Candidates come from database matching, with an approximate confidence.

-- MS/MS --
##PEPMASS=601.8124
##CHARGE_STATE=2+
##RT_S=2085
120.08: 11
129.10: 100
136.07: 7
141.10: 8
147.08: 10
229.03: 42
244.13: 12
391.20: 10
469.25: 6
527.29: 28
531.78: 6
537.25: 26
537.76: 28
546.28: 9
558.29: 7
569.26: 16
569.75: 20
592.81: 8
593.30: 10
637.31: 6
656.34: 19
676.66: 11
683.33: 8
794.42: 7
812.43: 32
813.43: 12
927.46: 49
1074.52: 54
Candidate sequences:
1) KFDGVEGPRTP	almost certain
PTMs: none | Formula: C53H83N15O17 | Calculated mass: 1201.6091 Da | Error: +0.9 ppm | Matched intensity: 40% | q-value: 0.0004 | Species: Homo sapiens
Peak annotations:
1074.52 y_10
927.46 y_9
812.43 y_8
527.29 y_5
656.34 y_6
120.08 imm(F)
593.30 prec-NH3²⁺
391.20 b_3
592.81 prec-H2O²⁺
794.42 y_8-H2O

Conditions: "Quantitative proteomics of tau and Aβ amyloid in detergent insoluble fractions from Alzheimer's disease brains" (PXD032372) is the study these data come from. Sample origin: Homo sapiens. Sample details: material: frontal cortex; clinical group: Alzheimer's disease. Cleavage enzyme: Lys-N. Precursors were fragmented using HCD; instrument: Orbitrap Eclipse.